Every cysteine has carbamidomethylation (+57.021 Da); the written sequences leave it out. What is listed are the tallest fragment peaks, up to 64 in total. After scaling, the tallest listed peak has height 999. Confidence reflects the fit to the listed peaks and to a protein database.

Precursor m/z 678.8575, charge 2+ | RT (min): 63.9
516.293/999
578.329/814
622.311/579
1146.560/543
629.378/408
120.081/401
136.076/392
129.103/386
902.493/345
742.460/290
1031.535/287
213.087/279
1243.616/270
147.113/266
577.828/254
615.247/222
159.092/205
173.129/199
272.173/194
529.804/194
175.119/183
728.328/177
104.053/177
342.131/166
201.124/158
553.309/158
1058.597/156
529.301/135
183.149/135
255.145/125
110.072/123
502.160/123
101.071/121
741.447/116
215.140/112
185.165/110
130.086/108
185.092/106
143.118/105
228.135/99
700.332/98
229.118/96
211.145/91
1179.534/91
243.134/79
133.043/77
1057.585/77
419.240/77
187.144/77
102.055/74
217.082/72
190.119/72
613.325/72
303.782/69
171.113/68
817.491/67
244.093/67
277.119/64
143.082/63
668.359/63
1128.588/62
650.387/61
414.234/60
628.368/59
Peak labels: {"y1 +R": 175.119, "y2 +P": 272.173, "y3 +F": 419.240, "y4 +P": 516.293, "y5 +L": 629.378, "y6 +L": 742.460, "y7 +C": 902.493, "y8 +E": 1031.535, "y9 +D": 1146.560, "y10 +P": 1243.616, "y10++": 622.311, "b2 +IP": 211.145, "b5 +DEC": 615.247, "b6 +L": 728.328, "y2-NH3": 255.145, "a2": 183.149, "a6": 700.332, "int PD-CO": 185.092, "int PD": 213.087, "int PDE": 342.131, "int PDEC": 502.160, "immonium E": 102.055, "immonium F": 120.081, "immonium C(cam)": 133.043}
Likeliest peptide: IPDECLLPFPR
ID confidence: firm
PTMs: only the fixed ones
Calculated monoisotopic mass: 1355.6908 Da
Share of listed intensity explained: 52%
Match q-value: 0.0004
Protein match: Uncharacterized protein LOC116294401 (LOC116294401, A0A6P8HQP0)
Residues: 21-31
Measured neutral mass: 1355.700 Da
Peptide ends: one end was not made by the enzyme

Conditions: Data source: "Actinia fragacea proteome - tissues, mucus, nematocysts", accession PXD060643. Organism of origin: Actinia fragacea. Conditions of this sample: extract: SDT buffer protein extract, trypsin digest. Enzyme: trypsin. Note that the data were acquired on Q Exactive HF with HCD fragmentation.